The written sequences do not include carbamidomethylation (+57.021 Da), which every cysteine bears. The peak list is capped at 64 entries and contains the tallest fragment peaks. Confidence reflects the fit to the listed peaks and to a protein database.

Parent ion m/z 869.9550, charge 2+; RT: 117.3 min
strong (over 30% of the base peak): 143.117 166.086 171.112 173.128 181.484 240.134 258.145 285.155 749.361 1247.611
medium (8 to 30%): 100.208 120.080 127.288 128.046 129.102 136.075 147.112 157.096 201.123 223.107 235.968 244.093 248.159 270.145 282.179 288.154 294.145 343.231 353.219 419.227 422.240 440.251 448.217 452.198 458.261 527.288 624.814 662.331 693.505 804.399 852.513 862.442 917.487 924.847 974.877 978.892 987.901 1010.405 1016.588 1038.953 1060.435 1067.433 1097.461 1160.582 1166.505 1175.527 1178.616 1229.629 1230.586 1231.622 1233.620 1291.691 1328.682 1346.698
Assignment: GVQYLNEIKDSVVAGF
Match confidence: 99%
Modifications: none
Elemental formula: C79H123N19O25
Monoisotopic mass: 1737.8938 Da
Backbone bonds with an ion: 12 of 15
Protein: Elongation factor 2 (EEF2, P13639)
Location: 668-683
Measured neutral mass: 1737.895 Da
Annotation: 166.086 y1; 223.107 y2; 294.145 y3; 1178.616 y11; 1291.691 y12; 157.096 b2; 285.155 b3; 448.217 b4; 804.399 b7; 917.487 b8; 1160.582 b10; 1247.611 b11; 1346.698 b12; 1229.629 b11-18; 1230.586 b11-17; 1328.682 b12-18; 129.102 a2; 120.080 imm. F; 136.075 imm. Y

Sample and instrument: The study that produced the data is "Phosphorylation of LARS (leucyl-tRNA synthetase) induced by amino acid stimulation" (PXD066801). Source species: Homo sapiens. The study asks which post-translational modifications leucyl-tRNA synthetase (LARS) acquires when cells are stimulated with amino acids, linked to its lysosomal, mTORC1-activating role. FLAG-tagged LARS expressed in HEK293T cells was affinity-purified after 24 h amino acid starvation or after 1 h amino acid restimulation, and the LARS gel band was analysed for phosphorylation. Conditions of this sample: strain: HEK293T; material: cells; genotype: overexpression of FLAG-tagged LARS; extract: anti-FLAG affinity purification, in-gel digest of LARS band. The peptides result from digestion with trypsin. These spectra were measured on Orbitrap Eclipse.